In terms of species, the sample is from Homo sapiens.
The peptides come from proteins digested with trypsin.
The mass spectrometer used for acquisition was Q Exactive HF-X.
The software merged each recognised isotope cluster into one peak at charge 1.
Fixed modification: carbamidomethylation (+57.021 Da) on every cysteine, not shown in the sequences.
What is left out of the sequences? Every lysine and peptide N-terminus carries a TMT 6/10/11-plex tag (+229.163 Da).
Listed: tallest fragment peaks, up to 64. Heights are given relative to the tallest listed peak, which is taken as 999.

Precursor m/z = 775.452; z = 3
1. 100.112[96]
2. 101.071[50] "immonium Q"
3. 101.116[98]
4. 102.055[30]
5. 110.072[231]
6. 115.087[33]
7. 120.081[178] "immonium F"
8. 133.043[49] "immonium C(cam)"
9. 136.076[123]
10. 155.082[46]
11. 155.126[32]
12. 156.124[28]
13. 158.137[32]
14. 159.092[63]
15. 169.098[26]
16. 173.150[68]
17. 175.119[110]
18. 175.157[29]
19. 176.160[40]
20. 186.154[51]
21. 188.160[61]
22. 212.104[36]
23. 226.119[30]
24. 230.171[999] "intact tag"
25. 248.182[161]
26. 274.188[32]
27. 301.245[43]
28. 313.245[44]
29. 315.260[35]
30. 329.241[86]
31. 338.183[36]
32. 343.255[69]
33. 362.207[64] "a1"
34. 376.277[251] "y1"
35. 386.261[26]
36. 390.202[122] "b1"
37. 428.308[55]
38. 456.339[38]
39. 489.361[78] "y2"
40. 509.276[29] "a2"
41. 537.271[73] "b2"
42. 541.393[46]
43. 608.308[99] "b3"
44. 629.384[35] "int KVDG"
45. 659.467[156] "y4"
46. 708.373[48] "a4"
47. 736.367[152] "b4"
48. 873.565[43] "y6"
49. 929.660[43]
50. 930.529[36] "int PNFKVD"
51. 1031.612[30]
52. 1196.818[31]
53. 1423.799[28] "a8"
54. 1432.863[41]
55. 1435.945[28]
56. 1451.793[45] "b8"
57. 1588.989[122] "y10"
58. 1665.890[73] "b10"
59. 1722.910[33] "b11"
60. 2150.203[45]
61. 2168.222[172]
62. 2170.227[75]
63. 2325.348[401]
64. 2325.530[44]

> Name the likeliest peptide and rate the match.
CFAQPNFKVDGILK
Conf.: 0.99

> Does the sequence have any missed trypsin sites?
1; cleavage was missed after K8.